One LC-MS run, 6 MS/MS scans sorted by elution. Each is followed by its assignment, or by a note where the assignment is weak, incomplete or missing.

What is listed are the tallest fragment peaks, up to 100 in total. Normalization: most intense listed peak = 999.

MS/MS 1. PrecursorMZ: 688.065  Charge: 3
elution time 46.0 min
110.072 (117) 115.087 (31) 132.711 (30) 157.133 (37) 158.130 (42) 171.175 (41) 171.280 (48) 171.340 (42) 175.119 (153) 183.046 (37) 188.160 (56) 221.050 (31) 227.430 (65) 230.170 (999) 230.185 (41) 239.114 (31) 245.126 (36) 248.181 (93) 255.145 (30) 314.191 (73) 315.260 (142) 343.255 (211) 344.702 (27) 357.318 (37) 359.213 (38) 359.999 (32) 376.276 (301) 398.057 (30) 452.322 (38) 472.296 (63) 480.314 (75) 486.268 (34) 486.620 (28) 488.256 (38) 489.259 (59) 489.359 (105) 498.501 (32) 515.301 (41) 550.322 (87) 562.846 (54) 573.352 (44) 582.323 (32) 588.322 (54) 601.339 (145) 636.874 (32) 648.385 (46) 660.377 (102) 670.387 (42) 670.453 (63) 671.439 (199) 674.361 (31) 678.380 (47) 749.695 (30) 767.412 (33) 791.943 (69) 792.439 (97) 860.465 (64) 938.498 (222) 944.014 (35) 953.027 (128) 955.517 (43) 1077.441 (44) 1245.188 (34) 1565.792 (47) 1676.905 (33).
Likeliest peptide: [+229.1629]-IHTGEK[+229.1629]PYQC[+71.0371]K[+229.1629]
Confidence in the match: more likely than not, 75%
Other contenders: [+229.1629]-LHTGEK[+229.1629]PYQC[+71.0371]K[+229.1629], less likely, 15%
Interpreted peaks for the first candidate: imm. H 110.072 | cleaved tag 230.170 | a1 315.260 | b1 343.255 | y1 376.276 | a2 452.322 | b2 480.314 | y2 550.322 | b6(2+) 562.846 | y6(2+) 648.385 | y3 678.380 | y9(2+) 791.943 | y9(2+)+i 792.439 | y10(2+) 860.465 | y5 938.498

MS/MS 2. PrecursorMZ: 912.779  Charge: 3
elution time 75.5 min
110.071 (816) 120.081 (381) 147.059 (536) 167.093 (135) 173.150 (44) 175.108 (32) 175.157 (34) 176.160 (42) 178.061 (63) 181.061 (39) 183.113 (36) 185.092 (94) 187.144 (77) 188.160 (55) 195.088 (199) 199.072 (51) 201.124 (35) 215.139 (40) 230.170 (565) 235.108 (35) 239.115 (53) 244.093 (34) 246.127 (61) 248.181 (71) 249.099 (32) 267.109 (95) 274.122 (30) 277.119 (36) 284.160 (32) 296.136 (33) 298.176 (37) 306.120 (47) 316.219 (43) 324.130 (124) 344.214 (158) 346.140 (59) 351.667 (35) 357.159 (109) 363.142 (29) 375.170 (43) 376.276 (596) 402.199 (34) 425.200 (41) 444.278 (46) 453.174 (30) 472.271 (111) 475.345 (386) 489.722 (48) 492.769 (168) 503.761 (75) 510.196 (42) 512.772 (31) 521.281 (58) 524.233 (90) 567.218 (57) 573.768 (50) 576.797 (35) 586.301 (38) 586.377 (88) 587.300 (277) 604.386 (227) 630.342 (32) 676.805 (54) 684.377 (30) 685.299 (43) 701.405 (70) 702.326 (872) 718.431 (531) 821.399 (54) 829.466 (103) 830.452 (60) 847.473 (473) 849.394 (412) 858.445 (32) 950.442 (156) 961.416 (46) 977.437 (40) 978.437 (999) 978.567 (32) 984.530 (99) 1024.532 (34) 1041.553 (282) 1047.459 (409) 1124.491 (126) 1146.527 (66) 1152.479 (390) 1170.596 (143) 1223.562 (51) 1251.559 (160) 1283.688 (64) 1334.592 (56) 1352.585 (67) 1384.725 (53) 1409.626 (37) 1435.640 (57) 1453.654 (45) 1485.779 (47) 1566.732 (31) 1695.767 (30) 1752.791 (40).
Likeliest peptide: [+229.1629]-NQDDFEC[+71.0371]VTTLEGHENEVK[+229.1629]
Confidence in the match: highly likely, 90%
Other contenders: nothing close
Interpreted peaks: imm. H 110.071 | imm. F 120.081 | int. GH-CO 167.093 | int. VT-H2O 183.113 | int. TL-CO 187.144 | int. GH 195.088 | int. VT 201.124 | int. TL 215.139 | cleaved tag 230.170 | int. HE-CO 239.115 | int. QD 244.093 | int. C[+71.0371]V-CO 246.127 | int. HE-H2O 249.099 | int. HE 267.109 | int. C[+71.0371]V 274.122 | int. FE 277.119 | int. EGH-H2O 306.120 | a1 316.219 | int. EGH 324.130 | b1 344.214 | int. C[+71.0371]VT-H2O 357.159 | int. C[+71.0371]VT 375.170 | y1 376.276 | a2 444.278 | int. EGHE 453.174 | b2 472.271 | y2 475.345 | y6(2+) 492.769 | int. HENE 510.196 | y7-NH3(2+) 512.772 | y7(2+) 521.281 | y8-H2O(2+) 576.797 | y3-H2O 586.377 | b3 587.300 | y3 604.386 | b4-NH3 685.299 | y4-NH3 701.405 | b4 702.326 | y4 718.431 | a5 821.399 | y5-H2O 829.466 | y5-NH3 830.452 | y5 847.473 | b5 849.394 | a6 950.442 | b6-NH3 961.416 | b6 978.437 | y6 984.530 | y7-NH3 1024.532 | y7 1041.553 | a7 1124.491 | b7 1152.479 | y8 1170.596 | a8 1223.562 | b8 1251.559 | y9 1283.688 | b9-H2O 1334.592 | y10 1384.725 | b10-H2O 1435.640 | b10 1453.654 | y11 1485.779 | b11 1566.732 | b12 1695.767 | b13 1752.791

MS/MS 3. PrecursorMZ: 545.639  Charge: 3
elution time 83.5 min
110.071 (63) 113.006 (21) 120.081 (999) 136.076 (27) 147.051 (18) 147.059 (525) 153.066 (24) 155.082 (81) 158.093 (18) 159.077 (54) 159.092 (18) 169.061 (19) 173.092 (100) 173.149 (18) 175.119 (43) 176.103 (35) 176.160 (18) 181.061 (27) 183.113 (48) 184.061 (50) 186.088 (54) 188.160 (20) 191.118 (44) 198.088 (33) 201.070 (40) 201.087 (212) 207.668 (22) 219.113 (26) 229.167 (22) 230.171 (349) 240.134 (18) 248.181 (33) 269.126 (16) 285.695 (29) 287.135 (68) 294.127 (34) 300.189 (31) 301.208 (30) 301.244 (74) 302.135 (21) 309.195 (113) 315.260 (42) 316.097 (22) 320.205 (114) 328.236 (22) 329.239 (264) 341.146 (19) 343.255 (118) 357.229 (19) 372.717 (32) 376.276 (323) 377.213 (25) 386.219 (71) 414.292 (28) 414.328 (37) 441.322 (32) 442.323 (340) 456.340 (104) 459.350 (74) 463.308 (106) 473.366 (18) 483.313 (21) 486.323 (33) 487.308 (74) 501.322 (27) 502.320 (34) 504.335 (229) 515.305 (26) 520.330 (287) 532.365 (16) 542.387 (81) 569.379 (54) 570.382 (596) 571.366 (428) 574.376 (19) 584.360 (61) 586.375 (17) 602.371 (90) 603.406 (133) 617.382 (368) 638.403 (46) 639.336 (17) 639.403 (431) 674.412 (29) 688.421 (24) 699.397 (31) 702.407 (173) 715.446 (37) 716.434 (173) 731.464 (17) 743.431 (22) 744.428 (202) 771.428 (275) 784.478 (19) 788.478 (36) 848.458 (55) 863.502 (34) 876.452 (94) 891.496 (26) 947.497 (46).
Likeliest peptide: [+229.1629]-ILDMC[+71.0371]AAPGSK[+229.1629]
Confidence in the match: highly likely, 90%
Other contenders: nothing close
Interpreted peaks: cleaved tag 230.171 | int. AAP 240.134 | y4-H2O(2+) 300.189 | y4(2+) 309.195 | a1 315.260 | b1 343.255 | y1 376.276 | b2 456.340 | y2 463.308 | y3-H2O 502.320 | y3 520.330 | b3 571.366 | y4 617.382 | a4 674.412 | y5 688.421 | b4 702.407 | a5 848.458 | b5 876.452 | b6 947.497

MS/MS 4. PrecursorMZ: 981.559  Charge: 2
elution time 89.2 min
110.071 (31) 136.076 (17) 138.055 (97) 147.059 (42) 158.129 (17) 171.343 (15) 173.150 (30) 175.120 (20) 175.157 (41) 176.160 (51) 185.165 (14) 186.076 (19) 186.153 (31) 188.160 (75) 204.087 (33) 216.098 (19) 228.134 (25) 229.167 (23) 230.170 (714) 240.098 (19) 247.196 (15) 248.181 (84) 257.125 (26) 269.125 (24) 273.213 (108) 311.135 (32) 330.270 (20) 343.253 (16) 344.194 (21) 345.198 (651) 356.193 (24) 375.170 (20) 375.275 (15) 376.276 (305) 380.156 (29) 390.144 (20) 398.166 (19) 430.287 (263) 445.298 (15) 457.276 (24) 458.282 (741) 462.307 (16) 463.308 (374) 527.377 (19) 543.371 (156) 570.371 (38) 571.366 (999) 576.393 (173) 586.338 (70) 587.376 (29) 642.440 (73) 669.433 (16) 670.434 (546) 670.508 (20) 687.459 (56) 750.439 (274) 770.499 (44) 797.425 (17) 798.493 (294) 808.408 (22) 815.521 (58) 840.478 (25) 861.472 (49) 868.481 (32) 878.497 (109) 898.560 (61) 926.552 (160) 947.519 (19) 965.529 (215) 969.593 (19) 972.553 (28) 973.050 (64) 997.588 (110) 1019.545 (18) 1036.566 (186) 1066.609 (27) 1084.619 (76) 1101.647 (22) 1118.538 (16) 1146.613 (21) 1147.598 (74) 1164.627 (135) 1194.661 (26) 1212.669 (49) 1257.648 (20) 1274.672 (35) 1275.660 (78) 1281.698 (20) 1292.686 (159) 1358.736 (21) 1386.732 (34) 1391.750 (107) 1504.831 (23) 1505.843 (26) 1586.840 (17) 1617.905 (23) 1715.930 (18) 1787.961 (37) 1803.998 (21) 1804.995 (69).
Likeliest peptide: [+229.1629]-DLLVQQASQC[+71.0371]LSK[+229.1629]
Confidence in the match: highly likely, 90%
Other contenders: nothing close
Interpreted peaks: int. SQ 216.098 | int. VQ 228.134 | cleaved tag 230.170 | int. QQ 257.125 | b1 345.198 | int. VQQ 356.193 | int. C[+71.0371]LS 375.170 | y1 376.276 | int. SQC[+71.0371] 390.144 | a2 430.287 | y2-H2O 445.298 | b2 458.282 | y2 463.308 | a3 543.371 | b3 571.366 | y3 576.393 | a4 642.440 | b4 670.434 | y4 750.439 | a5 770.499 | b5 798.493 | y5-NH3 861.472 | y5 878.497 | a6 898.560 | b6 926.552 | y6-H2O 947.519 | y6 965.529 | a7 969.593 | precursor-H2O(2+) 972.553 | precursor-NH3(2+) 973.050 | b7 997.588 | y7-NH3 1019.545 | y7 1036.566 | b8-H2O 1066.609 | b8 1084.619 | y8-H2O 1146.613 | y8-NH3 1147.598 | y8 1164.627 | b9-H2O 1194.661 | b9 1212.669 | y9-H2O 1274.672 | y9-NH3 1275.660 | y9 1292.686 | a10 1358.736 | b10 1386.732 | y10 1391.750 | y11 1504.831 | y11+i 1505.843 | b12 1586.840

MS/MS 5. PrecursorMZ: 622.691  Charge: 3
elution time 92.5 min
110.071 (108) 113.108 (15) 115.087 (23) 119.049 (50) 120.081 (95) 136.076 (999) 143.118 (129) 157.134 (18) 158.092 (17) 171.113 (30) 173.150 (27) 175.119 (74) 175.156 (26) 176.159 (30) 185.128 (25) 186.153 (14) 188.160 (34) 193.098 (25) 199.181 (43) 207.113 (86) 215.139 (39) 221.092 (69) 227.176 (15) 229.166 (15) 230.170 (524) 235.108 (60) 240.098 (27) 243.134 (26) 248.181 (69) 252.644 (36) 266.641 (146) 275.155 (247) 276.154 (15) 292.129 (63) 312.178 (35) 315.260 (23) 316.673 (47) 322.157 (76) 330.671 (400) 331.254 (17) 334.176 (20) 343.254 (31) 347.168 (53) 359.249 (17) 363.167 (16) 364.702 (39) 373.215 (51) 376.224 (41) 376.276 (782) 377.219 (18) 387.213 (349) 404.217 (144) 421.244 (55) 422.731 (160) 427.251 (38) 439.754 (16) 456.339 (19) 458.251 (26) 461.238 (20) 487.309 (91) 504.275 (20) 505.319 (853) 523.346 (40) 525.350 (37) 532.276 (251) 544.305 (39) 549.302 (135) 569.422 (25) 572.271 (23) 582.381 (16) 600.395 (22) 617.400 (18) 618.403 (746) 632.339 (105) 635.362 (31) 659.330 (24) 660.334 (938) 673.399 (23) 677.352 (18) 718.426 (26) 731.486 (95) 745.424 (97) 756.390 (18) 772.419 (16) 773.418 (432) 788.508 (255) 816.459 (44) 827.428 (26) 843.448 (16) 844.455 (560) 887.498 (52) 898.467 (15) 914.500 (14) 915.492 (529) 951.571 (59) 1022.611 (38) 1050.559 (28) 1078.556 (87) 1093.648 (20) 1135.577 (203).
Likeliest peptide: [+229.1629]-C[+71.0371]QQLAAYGILEK[+229.1629]
Confidence in the match: highly likely, 90%
Other contenders: nothing close
Interpreted peaks: imm. Y 136.076 | int. GI-CO 143.118 | int. LA-CO 157.134 | int. GI 171.113 | int. LA 185.128 | int. YG-CO 193.098 | int. IL-CO 199.181 | int. AY-CO 207.113 | int. LE-CO 215.139 | int. YG 221.092 | int. IL 227.176 | cleaved tag 230.170 | int. AY 235.108 | int. LE 243.134 | int. AYG 292.129 | int. YGI 334.176 | y1-NH3 359.249 | int. AAYG 363.167 | a1 376.224 | y1 376.276 | b1 404.217 | y2-H2O 487.309 | y2 505.319 | b2 532.276 | y3-H2O 600.395 | y3 618.403 | a3 632.339 | b3 660.334 | y4 731.486 | a4 745.424 | b4-NH3 756.390 | b4 773.418 | y5 788.508 | a5 816.459 | b5-NH3 827.428 | b5 844.455 | a6 887.498 | b6-NH3 898.467 | b6 915.492 | y6 951.571 | y7 1022.611 | a7 1050.559 | b7 1078.556 | y8 1093.648 | b8 1135.577

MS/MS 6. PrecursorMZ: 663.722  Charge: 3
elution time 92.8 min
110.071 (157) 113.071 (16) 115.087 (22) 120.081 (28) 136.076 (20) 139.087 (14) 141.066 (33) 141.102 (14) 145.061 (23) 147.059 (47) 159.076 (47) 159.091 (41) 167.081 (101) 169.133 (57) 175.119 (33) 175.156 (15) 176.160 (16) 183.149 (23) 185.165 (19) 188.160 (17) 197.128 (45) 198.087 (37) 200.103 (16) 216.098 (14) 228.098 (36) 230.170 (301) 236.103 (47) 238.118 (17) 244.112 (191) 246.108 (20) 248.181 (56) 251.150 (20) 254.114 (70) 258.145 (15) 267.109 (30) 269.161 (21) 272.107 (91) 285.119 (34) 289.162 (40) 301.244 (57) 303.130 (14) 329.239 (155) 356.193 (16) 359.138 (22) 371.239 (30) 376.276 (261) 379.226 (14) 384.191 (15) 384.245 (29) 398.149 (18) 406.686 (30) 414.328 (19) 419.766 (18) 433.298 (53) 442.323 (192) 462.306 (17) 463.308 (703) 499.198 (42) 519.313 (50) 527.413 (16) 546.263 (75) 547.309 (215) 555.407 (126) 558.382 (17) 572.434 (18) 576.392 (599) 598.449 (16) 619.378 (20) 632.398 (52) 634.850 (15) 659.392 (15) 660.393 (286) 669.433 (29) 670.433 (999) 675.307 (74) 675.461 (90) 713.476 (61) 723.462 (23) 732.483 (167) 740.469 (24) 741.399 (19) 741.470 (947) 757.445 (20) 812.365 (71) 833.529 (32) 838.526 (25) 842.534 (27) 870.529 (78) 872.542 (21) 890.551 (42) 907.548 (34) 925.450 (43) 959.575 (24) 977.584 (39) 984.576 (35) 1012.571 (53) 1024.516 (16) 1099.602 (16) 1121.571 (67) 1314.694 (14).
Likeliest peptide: [+229.1629]-VLLDAPC[+71.0371]SGTGVISK[+229.1629]
Confidence in the match: highly likely, 90%
Other contenders: nothing close
Interpreted peaks: int. GT-H2O 141.066 | int. SG 145.061 | int. GT 159.076 | int. GTG-H2O 198.087 | int. GTG 216.098 | int. SGT-H2O 228.098 | cleaved tag 230.170 | int. PC[+71.0371]-CO 244.112 | int. SGT 246.108 | int. TGV 258.145 | int. PC[+71.0371] 272.107 | a1 301.244 | int. SGTG 303.130 | b1 329.239 | int. PC[+71.0371]S 359.138 | y1 376.276 | a2 414.328 | b2 442.323 | y2 463.308 | a3 527.413 | b3 555.407 | y3-H2O 558.382 | y3 576.392 | b4 670.433 | y4 675.461 | a5 713.476 | b5-H2O 723.462 | y5 732.483 | b5 741.470 | y6 833.529 | b6 838.526 | y7-H2O 872.542 | y7 890.551 | y8-H2O 959.575 | y8 977.584 | a7 984.576 | b7 1012.571 | b8 1099.602 | b11 1314.694

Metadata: The sample was taken from Homo sapiens. FASP trypsin digestion, 6-plex TMT labelling, HPLC peptide fractionation, TiO2 phosphopeptide enrichment; nano-LC (EASY-nLC 1000) C18 gradient with formic acid/acetonitrile, Orbitrap Exploris 480, DDA top-15 HCD. Recorded for this sample: strain: HUDEP2; material: cells; mixed conditions: wild type and HBB knockout. Enzyme used for proteolysis: trypsin. MS2 fragmentation method: HCD.